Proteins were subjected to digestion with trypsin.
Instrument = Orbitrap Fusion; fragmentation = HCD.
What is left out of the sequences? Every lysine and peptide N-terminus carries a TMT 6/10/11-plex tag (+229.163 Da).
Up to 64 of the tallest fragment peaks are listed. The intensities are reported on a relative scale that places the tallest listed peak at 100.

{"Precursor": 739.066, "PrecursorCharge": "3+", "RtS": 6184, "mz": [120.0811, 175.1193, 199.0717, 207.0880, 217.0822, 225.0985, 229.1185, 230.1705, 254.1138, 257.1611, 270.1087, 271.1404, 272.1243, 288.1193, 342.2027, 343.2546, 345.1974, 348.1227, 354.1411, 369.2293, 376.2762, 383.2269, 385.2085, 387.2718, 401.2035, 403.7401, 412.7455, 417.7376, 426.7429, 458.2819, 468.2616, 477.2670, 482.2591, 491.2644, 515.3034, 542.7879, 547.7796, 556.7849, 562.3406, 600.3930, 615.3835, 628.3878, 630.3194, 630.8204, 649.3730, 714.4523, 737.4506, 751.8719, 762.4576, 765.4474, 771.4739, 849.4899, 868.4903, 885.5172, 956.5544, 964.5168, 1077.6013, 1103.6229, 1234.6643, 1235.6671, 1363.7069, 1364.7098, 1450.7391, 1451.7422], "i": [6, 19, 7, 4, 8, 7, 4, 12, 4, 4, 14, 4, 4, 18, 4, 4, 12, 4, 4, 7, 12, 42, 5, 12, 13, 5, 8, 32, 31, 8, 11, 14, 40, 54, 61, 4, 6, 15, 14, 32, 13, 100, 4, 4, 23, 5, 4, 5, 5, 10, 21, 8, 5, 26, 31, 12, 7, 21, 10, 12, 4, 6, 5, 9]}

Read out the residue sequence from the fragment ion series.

The precursor sits at m/z 739.066 with charge 3+, so the neutral mass is 2214.176 Da.

y series, read from the C-terminus, starting from water plus a proton (19.018):
y1 175.1193: +156.1015 = R
y3 387.2718: +212.1525 = a mass that would fit L/I + V
y5 615.3835: +228.1117 = a mass that would fit D + L/I, or E + V, or M + P
y6 714.4523: +99.0688 = V
y7 771.4739: +57.0216 = G
y8 885.5172: +114.0433 = N
y9 956.5544: +71.0372 = A
y10 1103.6229: +147.0685 = F
y11 1234.6643: +131.0414 = M
y12 1363.7069: +129.0426 = E
y13 1450.7391: +87.0322 = S
From the end of the y ladder to the whole peptide (MH+): 764.44 = a gap that this step does not resolve

b ladder as read from the N-terminus, with a proton (1.007) as the base:
b1 345.1974: +344.1901 = D with the terminal +229.16
b2 458.2819: +113.0845 = L/I
b3 515.3034: +57.0215 = G
b4 628.3878: +113.0844 = L/I
b5 765.4474: +137.0596 = H

These steps get as far as DLGLHSEMFANGV[228.1117][212.1525]R, leaving the gaps open. L stands for leucine or isoleucine, which have the same mass.

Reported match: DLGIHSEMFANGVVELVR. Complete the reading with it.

- VE: calculated 228.111, observed 228.1117
- LV: calculated 212.152, observed 212.1525
Calculated mass 2214.167 Da; observed 2214.176 Da.

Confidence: 99%
Explained peaks: 628.3878 is b4; 515.3034 is b3; 491.2644 is b7²⁺; 383.2269 is b5²⁺; 482.2591 is b7-H2O²⁺; 600.3930 is a4; 417.7376 is b6-H2O²⁺; 956.5544 is y9; 426.7429 is b6²⁺; 885.5172 is y8; 1103.6229 is y10; 771.4739 is y7; 175.1193 is y1; 556.7849 is b8²⁺; 615.3835 is y5; 345.1974 is b1; 230.1705 is whole tag; 387.2718 is y3; 1235.6671 is y11 iso1; 765.4474 is b5; 1234.6643 is y11; 1451.7422 is y13 iso1; 217.0822 is internal SE; 458.2819 is b2; 225.0985 is internal HS; 199.0717 is internal SE-H2O; 120.0811 is immonium F; 547.7796 is b8-H2O²⁺; 1364.7098 is y12 iso1; 1450.7391 is y13; 714.4523 is y6; 385.2085 is internal GVVE; 868.4903 is y8-NH3; 1363.7069 is y12; 630.8204 is b9²⁺ iso1; 271.1404 is internal NGV; 342.2027 is internal VEL; 257.1611 is y2-NH3; 229.1185 is internal VE; 630.3194 is b9²⁺; 354.1411 is internal HSE; 207.0880 is internal HS-H2O; 348.1227 is internal SEM; 737.4506 is a5